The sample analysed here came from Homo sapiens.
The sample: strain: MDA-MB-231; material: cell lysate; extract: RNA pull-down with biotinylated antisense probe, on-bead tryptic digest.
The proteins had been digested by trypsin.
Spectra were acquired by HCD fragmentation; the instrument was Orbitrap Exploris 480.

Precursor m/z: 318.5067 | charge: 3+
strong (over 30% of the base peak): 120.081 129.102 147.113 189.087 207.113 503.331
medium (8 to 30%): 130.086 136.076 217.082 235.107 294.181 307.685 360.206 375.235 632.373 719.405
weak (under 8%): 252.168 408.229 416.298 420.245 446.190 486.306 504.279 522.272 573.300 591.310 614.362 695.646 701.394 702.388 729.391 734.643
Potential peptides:
  SFSESLRK (confidence 0.99)
Mods: none
Molecular formula: C41H68N12O14
Matched intensity: 85%
Backbone bonds with an ion: 5 of 7
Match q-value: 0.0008
Source protein: X-ray repair cross-complementing protein 5 (XRCC5, P13010)
Residues: 226-233
Organism: Homo sapiens
Precursor neutral mass: 952.498 Da
Residues the ladder does not order: S1-F2, L6-R7
Peak identities:
immonium F 120.08
y1-H2O 129.10
y1-NH3 130.09
y1 147.11
int(SE-CO) 189.09
a2 207.11
int(SE) 217.08
b2 235.11
y4++ 252.17
y5-H2O++ 307.69
y6++ 360.21
y3 416.30
y4-NH3 486.31
y4 503.33
y5-H2O 614.36
y5 632.37
y6-H2O 701.39
y6 719.41